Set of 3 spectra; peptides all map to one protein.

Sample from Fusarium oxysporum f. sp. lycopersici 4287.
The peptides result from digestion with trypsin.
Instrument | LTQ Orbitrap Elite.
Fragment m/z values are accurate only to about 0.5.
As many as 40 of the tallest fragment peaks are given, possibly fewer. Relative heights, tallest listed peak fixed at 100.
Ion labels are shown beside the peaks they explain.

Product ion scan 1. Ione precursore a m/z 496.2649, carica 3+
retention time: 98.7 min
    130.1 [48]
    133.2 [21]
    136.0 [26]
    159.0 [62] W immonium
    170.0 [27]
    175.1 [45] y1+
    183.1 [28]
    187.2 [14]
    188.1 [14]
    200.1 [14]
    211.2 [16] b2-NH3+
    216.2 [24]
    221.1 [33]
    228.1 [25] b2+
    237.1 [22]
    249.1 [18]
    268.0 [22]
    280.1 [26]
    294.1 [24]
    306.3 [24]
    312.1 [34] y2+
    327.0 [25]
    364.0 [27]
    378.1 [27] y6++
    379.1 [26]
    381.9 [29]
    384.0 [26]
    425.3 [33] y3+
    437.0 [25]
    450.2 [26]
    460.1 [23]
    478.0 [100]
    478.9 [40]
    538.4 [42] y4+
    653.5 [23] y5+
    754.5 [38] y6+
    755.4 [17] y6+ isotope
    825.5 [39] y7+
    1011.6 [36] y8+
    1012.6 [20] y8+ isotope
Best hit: LNTFWATDLLHR (99%)

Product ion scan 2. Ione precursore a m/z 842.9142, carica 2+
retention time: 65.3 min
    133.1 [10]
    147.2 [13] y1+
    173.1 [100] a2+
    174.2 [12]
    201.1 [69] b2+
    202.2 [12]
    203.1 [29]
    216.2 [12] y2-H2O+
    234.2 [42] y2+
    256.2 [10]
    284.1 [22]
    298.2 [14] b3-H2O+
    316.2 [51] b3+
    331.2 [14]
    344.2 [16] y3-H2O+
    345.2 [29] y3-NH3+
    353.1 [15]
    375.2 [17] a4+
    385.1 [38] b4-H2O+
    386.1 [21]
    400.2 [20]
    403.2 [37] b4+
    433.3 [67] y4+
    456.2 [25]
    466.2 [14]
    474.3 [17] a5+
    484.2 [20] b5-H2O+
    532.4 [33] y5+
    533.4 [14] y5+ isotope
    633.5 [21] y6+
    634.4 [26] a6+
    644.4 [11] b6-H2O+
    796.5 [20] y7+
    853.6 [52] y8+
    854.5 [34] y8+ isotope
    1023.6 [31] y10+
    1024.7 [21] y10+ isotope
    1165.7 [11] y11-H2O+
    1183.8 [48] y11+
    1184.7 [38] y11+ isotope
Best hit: SLDSVC[Carbamidomethyl]GLGYTVAQSK (99%)

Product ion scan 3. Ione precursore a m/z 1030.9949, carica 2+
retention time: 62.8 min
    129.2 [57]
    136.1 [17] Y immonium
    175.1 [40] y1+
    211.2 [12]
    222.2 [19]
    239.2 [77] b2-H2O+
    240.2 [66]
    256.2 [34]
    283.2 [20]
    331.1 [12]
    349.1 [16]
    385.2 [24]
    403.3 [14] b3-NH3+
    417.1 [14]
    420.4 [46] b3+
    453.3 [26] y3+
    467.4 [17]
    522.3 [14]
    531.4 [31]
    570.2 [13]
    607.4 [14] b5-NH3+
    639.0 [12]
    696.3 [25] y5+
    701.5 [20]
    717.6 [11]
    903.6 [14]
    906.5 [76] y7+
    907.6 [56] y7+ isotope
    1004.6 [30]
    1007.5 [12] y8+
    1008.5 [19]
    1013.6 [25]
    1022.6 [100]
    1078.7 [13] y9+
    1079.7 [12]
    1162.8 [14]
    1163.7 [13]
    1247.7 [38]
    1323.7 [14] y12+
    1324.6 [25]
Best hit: QKYFGNGSTATPIGWYDR (99%)

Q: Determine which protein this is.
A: Putative peptidase domain-containing protein (FOXG_11712, A0A0J9WR72).

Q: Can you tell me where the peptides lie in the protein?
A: QKYFGNGSTATPIGWYDR (122-139), SLDSVCGLGYTVAQSK (190-205), LNTFWATDLLHR (206-217).

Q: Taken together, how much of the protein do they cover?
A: 46 of the 315 residues, or 15%.